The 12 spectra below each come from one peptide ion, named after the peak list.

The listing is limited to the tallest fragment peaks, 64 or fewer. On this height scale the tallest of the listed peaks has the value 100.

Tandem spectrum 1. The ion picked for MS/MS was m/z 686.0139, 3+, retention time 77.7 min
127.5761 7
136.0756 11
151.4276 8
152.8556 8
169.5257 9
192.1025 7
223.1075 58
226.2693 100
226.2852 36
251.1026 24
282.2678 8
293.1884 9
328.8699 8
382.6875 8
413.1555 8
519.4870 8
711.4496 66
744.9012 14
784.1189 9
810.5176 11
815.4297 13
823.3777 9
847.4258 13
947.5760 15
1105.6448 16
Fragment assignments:
711.4496  y6
223.1075  a2
251.1026  b2
1105.6448  y10
947.5760  y8
744.9012  y13^2+
810.5176  y7
136.0756  immonium Y
Candidate peptides: {"SYIGM[+15.9949]GYYGTHVPNVILR": 0.90}
Molecular formula: C94H142N24O26S
Protein: Glycine cleavage system P protein (CHLRE_12g534800v5, A8IVM9)
Protein positions: 152-169

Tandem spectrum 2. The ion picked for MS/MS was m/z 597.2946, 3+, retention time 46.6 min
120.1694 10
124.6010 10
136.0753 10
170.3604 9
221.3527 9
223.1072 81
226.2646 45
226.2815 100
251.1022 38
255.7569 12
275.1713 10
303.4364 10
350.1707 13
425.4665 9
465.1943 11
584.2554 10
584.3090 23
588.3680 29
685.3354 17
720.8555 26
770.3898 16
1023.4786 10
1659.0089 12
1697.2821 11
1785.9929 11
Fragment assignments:
223.1072  a2
251.1022  b2
720.8555  y14^2+
584.3090  y11^2+
685.3354  y13^2+
770.3898  y15^2+
350.1707  b3
275.1713  y2
136.0753  immonium Y
Candidate peptides: {"SYVASDGQEHLGSALQK": 0.90}
Molecular formula: C76H120N22O28
Protein: Chloroplast RNase J variant 1 (RNJ1, B2YFW5)
Protein positions: 86-102

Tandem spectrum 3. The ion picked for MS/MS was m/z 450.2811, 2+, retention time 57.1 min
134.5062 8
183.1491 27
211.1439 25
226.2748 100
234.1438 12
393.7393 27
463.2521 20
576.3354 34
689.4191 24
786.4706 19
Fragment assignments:
576.3354  y6
393.7393  y8^2+
183.1491  a2
211.1439  b2
689.4191  y7
463.2521  y5
786.4706  y8
234.1438  y2
Candidate peptides: {"LPLLGATSK": 0.99}
Molecular formula: C41H74N10O12
Protein: DNA-directed RNA polymerase subunit beta'' (rpoC2, Q7PCJ6)
Protein positions: 681-689

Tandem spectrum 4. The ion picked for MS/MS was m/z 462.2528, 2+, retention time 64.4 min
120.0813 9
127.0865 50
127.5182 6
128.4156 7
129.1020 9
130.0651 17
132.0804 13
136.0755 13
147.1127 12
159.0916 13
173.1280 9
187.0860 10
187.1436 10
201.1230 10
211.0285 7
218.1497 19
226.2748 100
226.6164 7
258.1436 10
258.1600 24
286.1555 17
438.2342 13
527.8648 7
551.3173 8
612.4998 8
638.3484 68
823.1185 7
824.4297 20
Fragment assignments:
638.3484  y6
258.1600  a2
824.4297  y7
218.1497  y2
286.1555  b2
438.2342  y4
159.0916  immonium W
136.0755  immonium Y
147.1127  y1
258.1436  internal SLG
201.1230  y2-NH3
129.1020  y1-H2O
551.3173  y5
Candidate peptides: {"VWSLGYAK": 0.99}
Molecular formula: C45H66N10O11
Protein: Coatomer subunit beta' (CHLRE_02g118500v5, A8JGS8)
Protein positions: 274-281

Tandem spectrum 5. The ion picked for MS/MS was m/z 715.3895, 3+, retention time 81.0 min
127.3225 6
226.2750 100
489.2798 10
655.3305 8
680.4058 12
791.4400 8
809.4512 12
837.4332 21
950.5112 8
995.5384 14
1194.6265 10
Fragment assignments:
837.4332  b8
995.5384  y9
680.4058  y6
809.4512  y7
1194.6265  y11
489.2798  y9-H2O^2+
791.4400  y7-H2O
950.5112  b9
Candidate peptides: {"VPVPSDIEIAQSVEPVHISK": 0.90}
Molecular formula: C96H158N24O31
Protein: Formate--tetrahydrofolate ligase (CHLRE_13g566000v5, A0A2K3CZE0)
Protein positions: 14-33

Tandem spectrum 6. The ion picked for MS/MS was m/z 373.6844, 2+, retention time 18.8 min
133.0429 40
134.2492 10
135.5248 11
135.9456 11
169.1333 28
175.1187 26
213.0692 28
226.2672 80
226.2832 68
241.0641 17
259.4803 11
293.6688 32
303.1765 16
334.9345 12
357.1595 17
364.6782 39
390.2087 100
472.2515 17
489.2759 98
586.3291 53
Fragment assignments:
390.2087  y4
489.2759  y5
586.3291  y6
133.0429  a1
364.6782  parent-H2O^2+
293.6688  y6^2+
175.1187  y1
472.2515  y5-NH3
357.1595  b3
303.1765  y3
Candidate peptides: {"C[+57.0215]PVSGAR": 0.99}
Molecular formula: C29H51N11O10S
Protein: Uncharacterized protein (CHLRE_16g661050v5, A8J8P4)
Protein positions: 44-50

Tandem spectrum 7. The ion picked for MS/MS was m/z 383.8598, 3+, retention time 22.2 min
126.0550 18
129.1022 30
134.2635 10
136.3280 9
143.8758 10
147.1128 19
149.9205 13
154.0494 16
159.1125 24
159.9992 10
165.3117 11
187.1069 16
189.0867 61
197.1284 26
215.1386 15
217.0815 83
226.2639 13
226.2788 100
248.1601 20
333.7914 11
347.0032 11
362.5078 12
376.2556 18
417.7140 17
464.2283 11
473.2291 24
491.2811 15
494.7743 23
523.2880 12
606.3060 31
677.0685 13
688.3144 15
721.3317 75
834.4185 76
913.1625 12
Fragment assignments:
834.4185  y7
721.3317  y6
606.3060  y5
129.1022  y1-H2O
159.1125  a2
473.2291  y8-H2O^2+
248.1601  y2
147.1128  y1
376.2556  y3
417.7140  y7^2+
187.1069  b2
491.2811  y4
Candidate peptides: {"VSELDDDKTK": 0.99}
Molecular formula: C47H80N12O21
Protein: Uncharacterized protein (CHLRE_06g272850v5, A8HVP7)
Protein positions: 218-227

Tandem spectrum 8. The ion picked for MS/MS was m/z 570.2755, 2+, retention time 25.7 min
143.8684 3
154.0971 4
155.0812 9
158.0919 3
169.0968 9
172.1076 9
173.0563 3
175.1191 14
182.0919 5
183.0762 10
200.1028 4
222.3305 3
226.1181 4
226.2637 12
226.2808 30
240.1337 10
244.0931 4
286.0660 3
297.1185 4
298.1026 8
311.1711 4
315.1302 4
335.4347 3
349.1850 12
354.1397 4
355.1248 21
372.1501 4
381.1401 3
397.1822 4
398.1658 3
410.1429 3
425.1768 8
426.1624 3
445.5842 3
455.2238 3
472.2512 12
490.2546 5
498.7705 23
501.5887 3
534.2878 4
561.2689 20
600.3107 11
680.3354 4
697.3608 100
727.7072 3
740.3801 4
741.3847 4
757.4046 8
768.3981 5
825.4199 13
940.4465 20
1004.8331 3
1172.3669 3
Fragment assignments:
697.3608  y7
355.1248  b4-NH3
940.4465  y10
561.2689  parent-H2O^2+
175.1191  y1
825.4199  y9
349.1850  y7^2+
472.2512  y4
600.3107  y6
183.0762  b2-NH3
240.1337  internal APA
169.0968  internal AP
155.0812  internal PG
172.1076  a2
298.1026  b3-NH3
425.1768  b5-H2O
768.3981  y8
182.0919  b2-H2O
680.3354  y7-NH3
354.1397  b4-H2O
244.0931  internal ADG
315.1302  b3
297.1185  b3-H2O
200.1028  b2
226.1181  internal GAP
372.1501  b4
173.0563  internal DG
426.1624  b5-NH3
455.2238  y4-NH3
158.0919  y1-NH3
Candidate peptides: {"QADGAPGAPAER": 0.99}
Molecular formula: C46H74N16O18
Protein: Gbp1p (GBP1, Q39568)
Protein positions: 94-105

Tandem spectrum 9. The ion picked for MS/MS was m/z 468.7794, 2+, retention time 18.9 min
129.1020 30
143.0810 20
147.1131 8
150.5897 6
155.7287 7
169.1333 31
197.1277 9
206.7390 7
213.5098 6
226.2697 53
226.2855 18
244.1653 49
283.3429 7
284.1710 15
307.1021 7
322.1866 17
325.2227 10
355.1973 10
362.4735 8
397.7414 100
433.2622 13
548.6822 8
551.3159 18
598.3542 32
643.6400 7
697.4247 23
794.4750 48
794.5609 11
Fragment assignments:
397.7414  y7^2+
244.1653  y2
794.4750  y7
598.3542  y5
169.1333  internal PV-CO
129.1020  y1-H2O
697.4247  y6
143.0810  b2
551.3159  internal PVKPE
433.2622  y8^2+
355.1973  y3-H2O
325.2227  internal PVK
197.1277  internal PV
147.1131  y1
Candidate peptides: {"AAPVKPEPK": 0.99}
Molecular formula: C43H73N11O12
Protein: Uncharacterized protein (CHLRE_02g081250v5, A0A2K3E0L8)
Protein positions: 670-678

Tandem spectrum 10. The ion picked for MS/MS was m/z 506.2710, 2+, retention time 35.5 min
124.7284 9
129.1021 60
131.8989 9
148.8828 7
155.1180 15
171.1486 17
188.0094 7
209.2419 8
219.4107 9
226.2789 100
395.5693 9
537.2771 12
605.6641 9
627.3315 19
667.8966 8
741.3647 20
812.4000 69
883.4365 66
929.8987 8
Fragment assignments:
812.4000  y8
883.4365  y9
741.3647  y7
537.2771  y5
Candidate peptides: {"KAAGFFGTGR": 0.90}
Molecular formula: C46H70N14O12
Protein: Uncharacterized protein (CHLRE_02g081250v5, A0A2K3E0L8)
Protein positions: 568-577

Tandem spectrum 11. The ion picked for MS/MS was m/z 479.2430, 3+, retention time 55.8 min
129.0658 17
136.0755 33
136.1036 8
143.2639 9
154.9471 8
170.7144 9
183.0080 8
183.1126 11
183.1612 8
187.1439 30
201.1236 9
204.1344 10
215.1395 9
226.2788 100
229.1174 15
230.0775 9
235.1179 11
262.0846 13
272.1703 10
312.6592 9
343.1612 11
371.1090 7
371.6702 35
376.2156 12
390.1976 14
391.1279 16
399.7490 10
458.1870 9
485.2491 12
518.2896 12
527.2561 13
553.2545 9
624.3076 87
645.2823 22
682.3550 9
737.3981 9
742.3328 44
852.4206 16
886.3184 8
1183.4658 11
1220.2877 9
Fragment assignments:
624.3076  y5
129.0658  b2
852.4206  y7
390.1976  y3
527.2561  y4
343.1612  internal LDGG
230.0775  internal DGG
737.3981  y6
312.6592  y5^2+
Candidate peptides: {"GALDGGLDIPHNEK": 0.90}
Molecular formula: C61H98N18O22
Protein: Large ribosomal subunit protein uL18 C-terminal eukaryotes domain-containing protein (CHLRE_14g621450v5, A8HP55)
Protein positions: 165-178

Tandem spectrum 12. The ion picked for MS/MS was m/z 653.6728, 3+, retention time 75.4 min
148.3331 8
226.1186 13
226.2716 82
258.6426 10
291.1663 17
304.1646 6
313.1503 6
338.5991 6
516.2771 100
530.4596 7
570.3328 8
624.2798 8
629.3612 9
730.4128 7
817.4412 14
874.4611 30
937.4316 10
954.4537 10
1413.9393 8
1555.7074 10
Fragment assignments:
516.2771  y5
874.4611  y9
291.1663  y3
817.4412  y8
226.1186  internal PQ
954.4537  b9-H2O
258.6426  y5^2+
629.3612  y6
730.4128  y7
313.1503  internal PQS
Candidate peptides: {"LNQGELSTELGSTIPQSGK": 0.90}
Molecular formula: C82H139N23O32
Protein: DNA-directed RNA polymerase subunit beta'' (rpoC2, Q7PCJ6)
Protein positions: 2098-2116

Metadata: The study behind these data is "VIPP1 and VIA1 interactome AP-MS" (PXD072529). The study's record names Synechocystis sp. PCC 6803 and Chlamydomonas reinhardtii. Sample details: extract: co-immunoprecipitation eluate, in-gel trypsin digest. Proteins were subjected to digestion with trypsin. Fragmentation | HCD.